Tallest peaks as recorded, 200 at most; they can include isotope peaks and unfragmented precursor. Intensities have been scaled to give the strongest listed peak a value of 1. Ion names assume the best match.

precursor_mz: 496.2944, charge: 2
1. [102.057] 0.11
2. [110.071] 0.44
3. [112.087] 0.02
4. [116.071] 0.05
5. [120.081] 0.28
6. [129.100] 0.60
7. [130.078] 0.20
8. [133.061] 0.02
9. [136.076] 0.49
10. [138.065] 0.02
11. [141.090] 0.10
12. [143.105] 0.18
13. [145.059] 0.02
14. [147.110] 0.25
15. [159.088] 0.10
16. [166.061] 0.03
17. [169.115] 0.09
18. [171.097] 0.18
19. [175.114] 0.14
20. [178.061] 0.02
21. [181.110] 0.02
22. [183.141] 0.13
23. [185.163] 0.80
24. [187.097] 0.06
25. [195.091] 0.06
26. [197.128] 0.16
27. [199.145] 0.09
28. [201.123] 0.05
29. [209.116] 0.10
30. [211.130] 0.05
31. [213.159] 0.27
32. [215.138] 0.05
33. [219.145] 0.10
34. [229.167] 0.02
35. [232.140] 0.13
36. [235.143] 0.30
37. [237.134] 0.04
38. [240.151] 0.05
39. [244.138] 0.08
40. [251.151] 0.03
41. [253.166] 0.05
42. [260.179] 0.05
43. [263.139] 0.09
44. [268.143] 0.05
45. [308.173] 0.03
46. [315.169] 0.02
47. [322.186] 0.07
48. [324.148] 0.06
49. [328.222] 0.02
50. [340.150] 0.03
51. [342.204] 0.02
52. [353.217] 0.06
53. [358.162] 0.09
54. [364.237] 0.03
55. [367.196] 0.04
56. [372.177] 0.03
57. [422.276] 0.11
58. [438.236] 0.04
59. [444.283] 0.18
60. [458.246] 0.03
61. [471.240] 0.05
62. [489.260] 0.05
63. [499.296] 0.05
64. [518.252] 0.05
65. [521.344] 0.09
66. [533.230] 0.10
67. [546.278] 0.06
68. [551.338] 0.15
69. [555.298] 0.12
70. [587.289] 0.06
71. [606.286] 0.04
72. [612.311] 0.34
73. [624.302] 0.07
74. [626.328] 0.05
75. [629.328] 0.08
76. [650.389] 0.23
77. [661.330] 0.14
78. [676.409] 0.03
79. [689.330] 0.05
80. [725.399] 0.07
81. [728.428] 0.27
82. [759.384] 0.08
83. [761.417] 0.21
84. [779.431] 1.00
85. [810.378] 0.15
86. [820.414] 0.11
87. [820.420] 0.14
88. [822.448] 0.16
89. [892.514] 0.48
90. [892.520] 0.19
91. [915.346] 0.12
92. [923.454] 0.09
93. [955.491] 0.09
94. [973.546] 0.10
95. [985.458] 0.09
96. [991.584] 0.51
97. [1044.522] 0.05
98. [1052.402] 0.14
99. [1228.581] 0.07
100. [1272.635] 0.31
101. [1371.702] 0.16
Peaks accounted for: y3 = 422.276, y4 = 521.344, y5 = 650.389, y6 = 779.431, y7 = 892.514, b2 = 213.159, b3 = 342.204, b4 = 471.240, y6-H2O = 761.417, a2 = 185.163, parent = 991.584, internal EEV-H2O = 340.150, internal EEV = 358.162, internal LEE = 372.177, immonium F = 120.081
ID: VLEEVFKK
Reliability: almost certain
PTMs: none | Monoisotopic mass: 990.5750 Da | Explained intensity: 31% | Neutral mass: 990.574 Da

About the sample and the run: The digest was prepared with trypsin.